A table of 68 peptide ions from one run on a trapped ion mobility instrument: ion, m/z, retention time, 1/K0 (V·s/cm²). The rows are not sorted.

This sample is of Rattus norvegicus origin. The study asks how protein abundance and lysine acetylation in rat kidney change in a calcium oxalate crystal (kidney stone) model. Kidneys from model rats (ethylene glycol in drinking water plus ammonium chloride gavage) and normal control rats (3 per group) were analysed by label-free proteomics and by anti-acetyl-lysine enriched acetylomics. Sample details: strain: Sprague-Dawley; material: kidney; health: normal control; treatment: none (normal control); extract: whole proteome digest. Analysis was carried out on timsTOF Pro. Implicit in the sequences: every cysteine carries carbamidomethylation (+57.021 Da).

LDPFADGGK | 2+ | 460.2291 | 28.6 min | 0.816
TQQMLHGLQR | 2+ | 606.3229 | 17.2 min | 0.975
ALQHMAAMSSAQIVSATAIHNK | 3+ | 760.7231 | 42.6 min | 1.082
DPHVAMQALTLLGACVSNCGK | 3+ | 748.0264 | 78.3 min | 1.032
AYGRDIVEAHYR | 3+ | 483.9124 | 17.9 min | 0.826
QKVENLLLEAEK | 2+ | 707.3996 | 40.6 min | 1.036
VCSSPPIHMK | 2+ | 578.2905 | 16.2 min | 0.939
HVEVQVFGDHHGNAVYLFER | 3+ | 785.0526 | 51.6 min | 1.005
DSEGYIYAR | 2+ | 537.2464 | 23.5 min | 0.877
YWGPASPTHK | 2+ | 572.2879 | 16.7 min | 0.896
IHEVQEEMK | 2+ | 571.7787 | 9.2 min | 0.933
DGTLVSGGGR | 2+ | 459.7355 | 11.4 min | 0.793
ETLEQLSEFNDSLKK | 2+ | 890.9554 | 49.8 min | 1.136
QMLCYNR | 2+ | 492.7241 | 17.9 min | 0.857
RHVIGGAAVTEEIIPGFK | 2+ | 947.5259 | 51.8 min | 1.171
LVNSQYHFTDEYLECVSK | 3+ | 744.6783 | 52.7 min | 0.915
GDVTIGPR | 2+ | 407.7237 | 15.9 min | 0.767
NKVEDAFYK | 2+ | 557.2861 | 17.8 min | 0.874
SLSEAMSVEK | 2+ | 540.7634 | 23.1 min | 0.871
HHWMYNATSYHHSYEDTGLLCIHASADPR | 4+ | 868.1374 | 41.4 min | 1.077
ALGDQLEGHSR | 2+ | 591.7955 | 14.3 min | 0.935
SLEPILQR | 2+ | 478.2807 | 45.3 min | 0.816
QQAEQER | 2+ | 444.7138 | 6.0 min | 0.777
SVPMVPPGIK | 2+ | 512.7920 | 43.8 min | 0.842
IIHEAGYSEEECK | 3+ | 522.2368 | 10.9 min | 0.810
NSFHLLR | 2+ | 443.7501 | 26.1 min | 0.835
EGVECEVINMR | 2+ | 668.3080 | 38.4 min | 0.976
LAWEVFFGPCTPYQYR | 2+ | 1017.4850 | 80.6 min | 1.221
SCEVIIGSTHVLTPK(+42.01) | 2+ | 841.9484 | 48.9 min | 1.174
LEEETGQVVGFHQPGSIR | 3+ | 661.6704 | 37.6 min | 0.953
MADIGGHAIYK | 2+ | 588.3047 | 22.6 min | 0.910
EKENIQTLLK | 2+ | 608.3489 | 30.1 min | 0.934
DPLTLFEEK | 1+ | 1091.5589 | 62.6 min | 1.332
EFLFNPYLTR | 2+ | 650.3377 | 72.8 min | 0.976
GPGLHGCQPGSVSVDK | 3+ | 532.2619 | 15.9 min | 0.786
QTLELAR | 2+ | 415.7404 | 19.5 min | 0.831
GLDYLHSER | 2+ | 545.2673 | 20.7 min | 0.902
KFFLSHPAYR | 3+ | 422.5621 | 24.0 min | 0.798
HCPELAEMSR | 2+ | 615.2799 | 16.6 min | 0.953
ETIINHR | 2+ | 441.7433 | 8.2 min | 0.812
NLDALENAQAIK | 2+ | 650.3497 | 40.5 min | 0.980
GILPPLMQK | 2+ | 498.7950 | 57.9 min | 0.858
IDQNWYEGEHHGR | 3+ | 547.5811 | 16.1 min | 0.823
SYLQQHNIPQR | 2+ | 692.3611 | 16.5 min | 0.997
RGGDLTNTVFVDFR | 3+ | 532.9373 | 57.5 min | 0.808
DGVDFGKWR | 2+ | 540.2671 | 37.7 min | 0.903
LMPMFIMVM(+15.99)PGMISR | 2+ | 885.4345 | 82.0 min | 1.117
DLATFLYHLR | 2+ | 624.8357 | 78.2 min | 0.983
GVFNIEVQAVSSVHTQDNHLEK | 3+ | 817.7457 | 53.1 min | 1.034
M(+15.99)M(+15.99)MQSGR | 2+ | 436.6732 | 6.3 min | 0.787
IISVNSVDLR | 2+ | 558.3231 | 45.4 min | 0.910
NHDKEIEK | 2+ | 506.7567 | 4.3 min | 0.848
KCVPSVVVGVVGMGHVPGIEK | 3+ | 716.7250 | 58.3 min | 1.070
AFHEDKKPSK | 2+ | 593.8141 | 5.6 min | 0.900
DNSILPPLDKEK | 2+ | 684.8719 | 39.1 min | 1.010
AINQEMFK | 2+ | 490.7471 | 27.6 min | 0.847
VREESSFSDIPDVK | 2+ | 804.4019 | 34.5 min | 1.062
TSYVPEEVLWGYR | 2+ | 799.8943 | 71.4 min | 1.060
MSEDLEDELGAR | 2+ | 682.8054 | 40.5 min | 0.975
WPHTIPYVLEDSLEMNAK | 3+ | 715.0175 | 76.4 min | 0.934
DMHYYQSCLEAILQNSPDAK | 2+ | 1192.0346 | 77.2 min | 1.293
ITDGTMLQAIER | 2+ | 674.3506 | 51.7 min | 0.985
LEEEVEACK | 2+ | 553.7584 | 11.6 min | 0.893
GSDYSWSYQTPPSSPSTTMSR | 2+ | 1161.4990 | 45.8 min | 1.217
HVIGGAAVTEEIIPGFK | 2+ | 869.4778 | 62.2 min | 1.117
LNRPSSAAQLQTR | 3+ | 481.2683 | 12.2 min | 0.781
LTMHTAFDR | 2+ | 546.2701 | 23.9 min | 0.931
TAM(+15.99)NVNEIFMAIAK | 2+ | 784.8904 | 75.4 min | 1.065